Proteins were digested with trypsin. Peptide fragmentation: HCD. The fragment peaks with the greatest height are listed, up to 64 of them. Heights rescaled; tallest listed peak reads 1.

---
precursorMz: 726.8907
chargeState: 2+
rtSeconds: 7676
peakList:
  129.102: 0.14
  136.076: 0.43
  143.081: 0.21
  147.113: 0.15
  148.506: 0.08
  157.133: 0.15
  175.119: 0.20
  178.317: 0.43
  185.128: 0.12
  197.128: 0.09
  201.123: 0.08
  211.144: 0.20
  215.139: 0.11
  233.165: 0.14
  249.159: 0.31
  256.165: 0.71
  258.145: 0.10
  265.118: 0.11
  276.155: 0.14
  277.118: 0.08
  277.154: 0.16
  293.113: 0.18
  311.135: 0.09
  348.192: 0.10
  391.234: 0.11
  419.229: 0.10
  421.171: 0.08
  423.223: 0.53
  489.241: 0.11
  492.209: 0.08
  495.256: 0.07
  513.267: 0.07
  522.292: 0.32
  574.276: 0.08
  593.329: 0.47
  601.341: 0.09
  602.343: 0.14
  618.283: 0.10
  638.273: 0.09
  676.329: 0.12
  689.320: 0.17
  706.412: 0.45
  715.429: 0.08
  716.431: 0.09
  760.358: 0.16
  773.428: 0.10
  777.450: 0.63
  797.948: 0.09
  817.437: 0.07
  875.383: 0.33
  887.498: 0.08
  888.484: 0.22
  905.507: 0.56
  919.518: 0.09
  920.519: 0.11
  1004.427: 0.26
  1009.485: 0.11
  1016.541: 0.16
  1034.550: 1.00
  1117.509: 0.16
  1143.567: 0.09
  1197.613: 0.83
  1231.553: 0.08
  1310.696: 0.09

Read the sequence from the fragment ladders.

The 2+ precursor ion, m/z 726.8907, has neutral mass 1451.767 Da.

Take water plus a proton (19.018) as the start and read the y series from the C-terminus:
y1 147.113: +128.095 = K
y2 276.155: +129.042 = E
y3 423.223: +147.068 = F
y4 522.292: +99.069 = V
y5 593.329: +71.037 = A
y6 706.412: +113.083 = L/I
y7 777.450: +71.038 = A
y8 905.507: +128.057 = Q
y9 1034.550: +129.043 = E
y10 1197.613: +163.063 = Y
y11 1310.696: +113.083 = L/I
Interval from the last y ion to the full peptide (MH+): 142.08 = a mass that would fit A + A

From the N-terminus, the b series, with one proton (1.007) as its origin:
b2 143.081: +142.074 = a mass that would fit A + A
b3 256.165: +113.084 = L/I
b4 419.229: +163.064 = Y
b6 676.329: +257.100 = maybe A + W, or C(+57.02) + P, or E + Q; order not shown

That gives <142.074>LYEQALAVFEK; these steps do not settle the rest. Any L could be I.

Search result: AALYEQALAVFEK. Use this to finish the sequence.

- AA: calculated 142.074, observed 142.074
The peptide's calculated mass is 1451.766 Da.

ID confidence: 0.99
Marked peaks: y1-H2O at 129.10 | Y immonium at 136.08 | b2 at 143.08 | y1 at 147.11 | internal AL-CO at 157.13 | internal AL at 185.13 | internal LY-CO at 249.16 | b3 at 256.17 | y2-H2O at 258.15 | internal YE-CO at 265.12 | y2 at 276.16 | internal FE at 277.12 | internal LY at 277.15 | internal YE at 293.11 | internal ALY at 348.19 | a4 at 391.23 | b4 at 419.23 | internal YEQ at 421.17 | y3 at 423.22 | internal YEQA at 492.21 | y4 at 522.29 | y5 at 593.33 | b6 at 676.33 | y6 at 706.41 | y7 at 777.45 | y8-H2O at 887.50 | y8-NH3 at 888.48 | y8 at 905.51 | y9-H2O at 1016.54 | y9 at 1034.55 | y10 at 1197.61 | y11 at 1310.70